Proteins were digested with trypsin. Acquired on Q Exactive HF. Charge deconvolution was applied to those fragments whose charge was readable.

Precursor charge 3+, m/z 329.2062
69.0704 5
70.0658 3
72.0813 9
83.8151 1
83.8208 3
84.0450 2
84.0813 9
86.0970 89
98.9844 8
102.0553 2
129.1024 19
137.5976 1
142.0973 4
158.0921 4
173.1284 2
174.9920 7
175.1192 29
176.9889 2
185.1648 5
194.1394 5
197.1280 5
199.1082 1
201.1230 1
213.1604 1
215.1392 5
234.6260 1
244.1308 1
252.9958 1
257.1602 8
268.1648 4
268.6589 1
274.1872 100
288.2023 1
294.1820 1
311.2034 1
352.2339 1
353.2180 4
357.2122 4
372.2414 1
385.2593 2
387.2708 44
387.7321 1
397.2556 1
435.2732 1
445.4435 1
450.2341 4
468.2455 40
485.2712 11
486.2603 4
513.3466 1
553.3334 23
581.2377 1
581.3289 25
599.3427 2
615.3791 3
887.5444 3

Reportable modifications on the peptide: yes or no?
No modification to report.

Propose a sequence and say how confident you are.
#1 EIKDILVR, 99%

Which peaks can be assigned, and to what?
immonium V = 72.0813, immonium E-H2O = 84.0450, immonium K-NH3 = 84.0813, immonium L/I = 86.0970, a1 = 102.0553, y2 2+ = 137.5976, y1-NH3 = 158.0921, y1 = 175.1192, LV-CO internal = 185.1648, y3 2+ = 194.1394, LV internal = 213.1604, a2 = 215.1392, b4-H2O 2+ = 234.6260, KD internal = 244.1308, y2-NH3 = 257.1602, y2 = 274.1872, b3-H2O = 353.2180, IKD internal = 357.2122, y6 2+ = 372.2414, y3 = 387.2708, b4-H2O = 468.2455, b4 = 486.2603, b5-H2O = 581.3289, b5 = 599.3427, y5 = 615.3791

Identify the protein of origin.
Small ribosomal subunit protein uS9z (RPS16A, Q9SK22), residues 107 to 114 (other genes whose proteins hold it: 3).

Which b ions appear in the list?
b4 and b5.

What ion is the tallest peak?
Peak at m/z 274.1872, assigned y2: the last 2 residues (VR), charge 1+.